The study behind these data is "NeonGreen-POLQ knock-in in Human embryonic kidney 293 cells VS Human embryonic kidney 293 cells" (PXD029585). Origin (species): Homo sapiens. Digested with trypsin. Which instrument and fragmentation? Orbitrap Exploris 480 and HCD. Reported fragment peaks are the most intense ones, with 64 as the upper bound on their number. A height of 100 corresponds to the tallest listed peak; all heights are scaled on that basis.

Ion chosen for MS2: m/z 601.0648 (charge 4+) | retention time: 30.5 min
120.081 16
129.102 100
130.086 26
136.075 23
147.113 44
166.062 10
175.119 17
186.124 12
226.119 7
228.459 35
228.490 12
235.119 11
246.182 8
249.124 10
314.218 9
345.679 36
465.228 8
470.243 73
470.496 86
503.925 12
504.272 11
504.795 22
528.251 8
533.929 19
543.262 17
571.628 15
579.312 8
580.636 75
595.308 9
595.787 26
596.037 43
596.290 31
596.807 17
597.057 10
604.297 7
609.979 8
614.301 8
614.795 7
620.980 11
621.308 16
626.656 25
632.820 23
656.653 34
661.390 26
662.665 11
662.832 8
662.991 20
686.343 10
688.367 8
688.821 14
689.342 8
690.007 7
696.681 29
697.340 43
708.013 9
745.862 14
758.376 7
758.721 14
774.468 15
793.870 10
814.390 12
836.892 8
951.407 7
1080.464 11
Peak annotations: 129.102 y1-18, 147.113 y1, 697.340 b12^2, 696.681 y19^3, 130.086 y1-17, 661.390 y7, 632.820 b11^2, 504.795 y10^2, 596.807 prec-17^4, 543.262 b14^3, 774.468 y8, 745.862 b13^2, 688.821 b12-17^2, 814.390 b14^2, 186.124 b2, 662.665 b18^3, 597.057 prec-17^4 13C, 314.218 b3, 246.182 y2, 465.228 b12^3, 609.979 b16^3, 758.376 y21^3
Candidate peptides:
* KGKPHGSRWDDEPHISASVAVK, almost certain
Elemental formula: C105H165N33O32 | Precursor error: +0.1 ppm | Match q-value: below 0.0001 | Source protein: Zinc finger protein 638 (ZNF638, Q14966) | Order not fixed by the main ion series: P4-D11, A17-S18, V19-A20